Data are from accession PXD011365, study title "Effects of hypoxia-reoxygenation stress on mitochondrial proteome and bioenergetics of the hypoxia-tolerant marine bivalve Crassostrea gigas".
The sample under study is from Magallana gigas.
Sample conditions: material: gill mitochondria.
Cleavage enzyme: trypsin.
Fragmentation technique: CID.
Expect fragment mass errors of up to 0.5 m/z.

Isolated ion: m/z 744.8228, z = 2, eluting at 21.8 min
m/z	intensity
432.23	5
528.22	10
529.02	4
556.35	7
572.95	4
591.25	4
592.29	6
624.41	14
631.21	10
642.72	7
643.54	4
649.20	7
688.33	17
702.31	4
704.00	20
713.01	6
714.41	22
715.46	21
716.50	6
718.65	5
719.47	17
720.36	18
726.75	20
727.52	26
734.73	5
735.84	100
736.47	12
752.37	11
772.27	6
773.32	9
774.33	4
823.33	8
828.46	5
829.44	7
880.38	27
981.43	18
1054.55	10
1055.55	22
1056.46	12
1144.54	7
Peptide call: QSEYTGAPVM(+15.99)M(+15.99)DK - very high, 99%
Mods: oxidation on M10 and oxidation on M11
Theoretical neutral mass: 1487.6272 Da
Precursor mass error: +2.6 ppm
Share of listed intensity explained: 41%
Bond coverage: 6 of 12
Residues the ladder does not order: Q1-E3, P8-V9, M10-K13
Interpreted peaks:
m/z 556.35: y4
m/z 572.95: y10²⁺
m/z 591.25: b5-H2O
m/z 592.29: b5-NH3
m/z 649.20: b6-NH3
m/z 720.36: b7-NH3
m/z 735.84: precursor-H2O²⁺
m/z 752.37: y6
m/z 823.33: y7
m/z 880.38: y8
m/z 981.43: y9
m/z 1144.54: y10